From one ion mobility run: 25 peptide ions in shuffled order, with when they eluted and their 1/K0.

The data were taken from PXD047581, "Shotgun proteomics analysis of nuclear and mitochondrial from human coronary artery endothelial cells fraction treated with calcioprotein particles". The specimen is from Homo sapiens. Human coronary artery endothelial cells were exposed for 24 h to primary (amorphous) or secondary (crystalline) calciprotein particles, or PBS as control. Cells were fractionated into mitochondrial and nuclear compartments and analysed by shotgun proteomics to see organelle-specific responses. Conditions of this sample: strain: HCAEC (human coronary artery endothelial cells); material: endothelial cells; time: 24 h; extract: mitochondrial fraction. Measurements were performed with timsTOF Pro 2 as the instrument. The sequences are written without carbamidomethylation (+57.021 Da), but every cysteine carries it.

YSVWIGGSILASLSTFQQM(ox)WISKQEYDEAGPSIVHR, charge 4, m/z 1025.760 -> 1/K0 1.186, RT 53.3 min
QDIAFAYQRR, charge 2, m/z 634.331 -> 1/K0 0.942, RT 15.0 min
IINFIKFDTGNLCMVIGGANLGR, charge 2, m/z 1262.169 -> 1/K0 1.360, RT 50.2 min
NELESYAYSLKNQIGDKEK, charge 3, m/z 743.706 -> 1/K0 1.003, RT 29.4 min
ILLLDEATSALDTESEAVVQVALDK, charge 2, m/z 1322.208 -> 1/K0 1.364, RT 53.5 min
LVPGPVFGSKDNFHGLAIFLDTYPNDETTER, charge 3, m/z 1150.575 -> 1/K0 1.197, RT 47.7 min
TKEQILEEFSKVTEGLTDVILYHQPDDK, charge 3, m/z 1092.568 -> 1/K0 1.276, RT 51.3 min
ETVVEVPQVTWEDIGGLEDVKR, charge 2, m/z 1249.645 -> 1/K0 1.254, RT 45.3 min
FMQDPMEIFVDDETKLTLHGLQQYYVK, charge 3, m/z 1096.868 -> 1/K0 1.135, RT 51.3 min
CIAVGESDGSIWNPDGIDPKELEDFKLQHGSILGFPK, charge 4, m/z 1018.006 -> 1/K0 1.076, RT 47.9 min
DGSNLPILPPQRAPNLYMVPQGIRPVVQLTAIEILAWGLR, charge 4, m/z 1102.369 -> 1/K0 1.069, RT 54.3 min
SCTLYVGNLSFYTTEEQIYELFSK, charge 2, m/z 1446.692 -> 1/K0 1.429, RT 53.2 min
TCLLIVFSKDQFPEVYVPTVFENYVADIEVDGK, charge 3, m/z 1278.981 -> 1/K0 1.197, RT 53.4 min
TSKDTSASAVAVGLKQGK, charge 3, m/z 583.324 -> 1/K0 0.919, RT 10.6 min
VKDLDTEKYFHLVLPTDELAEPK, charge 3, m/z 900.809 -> 1/K0 1.055, RT 41.3 min
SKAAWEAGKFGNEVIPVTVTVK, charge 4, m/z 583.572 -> 1/K0 0.859, RT 33.9 min
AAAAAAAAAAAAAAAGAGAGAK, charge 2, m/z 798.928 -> 1/K0 1.058, RT 27.7 min
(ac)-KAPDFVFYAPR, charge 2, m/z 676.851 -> 1/K0 0.965, RT 36.0 min
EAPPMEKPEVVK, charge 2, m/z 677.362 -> 1/K0 0.977, RT 13.4 min
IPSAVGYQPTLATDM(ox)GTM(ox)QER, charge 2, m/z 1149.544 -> 1/K0 1.215, RT 27.0 min
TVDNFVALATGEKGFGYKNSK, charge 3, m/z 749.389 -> 1/K0 1.014, RT 31.2 min
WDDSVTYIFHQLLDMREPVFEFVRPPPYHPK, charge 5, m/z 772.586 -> 1/K0 0.947, RT 52.1 min
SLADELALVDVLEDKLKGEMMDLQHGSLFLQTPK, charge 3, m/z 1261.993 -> 1/K0 1.284, RT 53.6 min
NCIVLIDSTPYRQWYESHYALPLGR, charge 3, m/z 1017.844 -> 1/K0 1.145, RT 44.7 min
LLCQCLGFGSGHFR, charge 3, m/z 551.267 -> 1/K0 0.841, RT 27.8 min